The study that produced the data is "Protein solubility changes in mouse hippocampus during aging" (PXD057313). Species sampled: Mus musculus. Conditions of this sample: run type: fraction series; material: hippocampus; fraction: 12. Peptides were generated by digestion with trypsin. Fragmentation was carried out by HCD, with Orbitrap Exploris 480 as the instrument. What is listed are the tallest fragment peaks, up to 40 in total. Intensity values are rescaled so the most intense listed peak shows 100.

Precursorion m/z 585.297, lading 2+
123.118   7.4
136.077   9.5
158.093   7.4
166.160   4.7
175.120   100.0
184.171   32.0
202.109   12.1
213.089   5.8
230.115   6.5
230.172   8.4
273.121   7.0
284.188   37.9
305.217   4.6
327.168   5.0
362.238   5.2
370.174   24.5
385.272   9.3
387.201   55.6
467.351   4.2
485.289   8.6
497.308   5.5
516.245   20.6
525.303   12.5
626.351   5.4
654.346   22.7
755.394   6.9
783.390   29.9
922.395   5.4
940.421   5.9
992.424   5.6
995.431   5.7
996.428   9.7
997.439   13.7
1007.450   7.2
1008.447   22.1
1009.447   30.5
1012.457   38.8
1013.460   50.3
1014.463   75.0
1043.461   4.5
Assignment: [TMTpro]-GYEEPDR, 0.95
Modified residues: a TMTpro tag on the N-terminus
Chemical formula: C44[13C]7H77N11[15N]2O18
Backbone bonds with an ion: 5 of 6
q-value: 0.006
Protein's organism: Mus musculus
Residues whose order the peaks leave open: P5-D6
Ions assigned:
y1	175.12
y3	387.20
y4	516.25
b1	362.24
b2	525.30
b3	654.35
b4	783.39
y1-17	158.09
y2-17	273.12
y3-17	370.17
a2	497.31
a3	626.35
a4	755.39
internal PD	213.09
Y immonium	136.08
tag ion	305.22